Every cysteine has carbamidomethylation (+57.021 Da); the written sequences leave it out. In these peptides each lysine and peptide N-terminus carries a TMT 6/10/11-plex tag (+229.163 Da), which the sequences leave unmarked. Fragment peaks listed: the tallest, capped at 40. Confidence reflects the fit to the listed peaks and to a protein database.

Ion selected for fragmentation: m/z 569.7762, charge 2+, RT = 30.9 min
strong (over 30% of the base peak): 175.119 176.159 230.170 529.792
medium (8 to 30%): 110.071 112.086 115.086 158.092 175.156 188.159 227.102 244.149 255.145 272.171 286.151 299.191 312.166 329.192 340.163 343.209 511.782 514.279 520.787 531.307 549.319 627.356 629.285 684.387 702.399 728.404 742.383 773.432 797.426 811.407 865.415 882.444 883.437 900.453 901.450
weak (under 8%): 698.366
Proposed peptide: S[Phospho]EVGGGAPR (confidence 99%)
Modifications: phosphorylation on S1
Chemical formula: C41[13C]4H77N13[15N]O18P
Monoisotopic mass: 1137.5382 Da
Intensity explained: 32%
Bonds covered: 4 of 8
From protein: Putative postmeiotic segregation increased 2-like protein 1 (PMS2P1, A4D2B8)
Annotated peaks:
230.170	cleaved tag
175.119	y1
255.145	y2-NH3
520.787	prec-H3PO4(2+)
272.171	y2
343.209	y3
158.092	y1-NH3
112.086	immonium R-NH3
742.383	y8
698.366	b6-H3PO4

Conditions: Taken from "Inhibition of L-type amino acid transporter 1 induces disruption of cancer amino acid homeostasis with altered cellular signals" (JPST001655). The sample comes from Homo sapiens. The sample: material: biliary tract cancer cells; strain: KKU-100; time: 30 min; extract: Fe(III)-IMAC phosphopeptide enrichment. Proteins were proteolysed with trypsin. Instrument used: Q Exactive.